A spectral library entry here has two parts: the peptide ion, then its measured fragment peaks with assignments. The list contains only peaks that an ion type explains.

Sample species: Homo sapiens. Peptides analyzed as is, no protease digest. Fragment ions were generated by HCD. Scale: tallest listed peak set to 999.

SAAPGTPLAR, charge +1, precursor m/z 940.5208
155.081 <84> = int PG
175.119 <999> = y1
183.150 <96> = int PL-CO
211.144 <165> = int PL
230.114 <96> = b3
238.120 <139> = int PGT-H2O
246.157 <109> = y2
256.129 <380> = int PGT
282.182 <197> = int PLA
327.168 <87> = b4
456.291 <490> = y4
466.270 <119> = int PGTPL
467.228 <199> = b6-H2O
485.236 <158> = b6
537.306 <184> = int PGTPLA
677.362 <108> = b8-H2O
694.387 <720> = y7-NH3
711.415 <403> = y7
765.423 <117> = y8-NH3
766.415 <96> = b9
782.458 <115> = y8
922.513 <643> = prec-H2O
Est. probability: 0.99